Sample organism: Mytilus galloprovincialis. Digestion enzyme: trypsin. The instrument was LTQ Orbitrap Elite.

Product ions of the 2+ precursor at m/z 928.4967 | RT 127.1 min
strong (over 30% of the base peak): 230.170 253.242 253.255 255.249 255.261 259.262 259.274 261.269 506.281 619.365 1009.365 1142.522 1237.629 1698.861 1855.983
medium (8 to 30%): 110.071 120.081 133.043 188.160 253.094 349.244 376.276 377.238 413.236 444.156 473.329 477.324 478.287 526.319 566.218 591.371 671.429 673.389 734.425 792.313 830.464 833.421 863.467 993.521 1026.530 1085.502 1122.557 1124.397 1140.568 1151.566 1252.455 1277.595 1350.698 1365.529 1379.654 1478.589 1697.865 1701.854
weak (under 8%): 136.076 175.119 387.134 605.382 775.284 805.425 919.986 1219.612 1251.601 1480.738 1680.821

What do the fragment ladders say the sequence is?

The precursor has m/z 928.4967 and charge 2+, which gives a neutral mass of 1854.979 Da.

Starting from water plus a proton (19.018), the y series reads from the C-terminus:
y1 376.276: +357.258 = K(+229.16)
y2 477.324: +101.048 = T
y3 605.382: +128.058 = Q
y4 734.425: +129.043 = E
y5 863.467: +129.042 = E
y6 1026.530: +163.063 = Y
y7 1140.568: +114.038 = N
y8 1237.629: +97.061 = P
y9 1350.698: +113.069 = L/I
Step from the final y ion to the whole peptide (MH+): 505.29 = maybe E + F, after taking off the terminal +229.16; order not shown

b ladder, read from the N-terminal end, beginning with a proton (1.007):
b1 377.238: +376.231 = F with the terminal +229.16
b2 506.281: +129.043 = E
b3 619.365: +113.084 = L/I
b5 830.464: +211.099 = maybe N + P; order not shown
b6 993.521: +163.057 = Y
b7 1122.557: +129.036 = E
b8 1251.601: +129.044 = E
b9 1379.654: +128.053 = Q
Beyond the last b ion, up to the whole peptide (MH+, less water): 458.32 = maybe K(+229.16) + T; order not shown

The assignment is (tmt)-FELPNYEEQTK(tmt), and calculation gives its mass as 1854.977 Da. The masses do not tell L from I, so that choice is not read from the ladders.

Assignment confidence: very high
Peak annotations: y1 (376.276), y2 (477.324), y3 (605.382), y4 (734.425), y5 (863.467), y6 (1026.530), y7 (1140.568), y8 (1237.629), y9 (1350.698), b1 (377.238), b2 (506.281), b3 (619.365), b5 (830.464), b6 (993.521), b7 (1122.557), b8 (1251.601), b9 (1379.654), y8-18 (1219.612), a1 (349.244), a2 (478.287), a3 (591.371), precursor-17^2 (919.986), precursor (1855.983), imm F (120.081), imm Y (136.076), cleaved tag (230.170)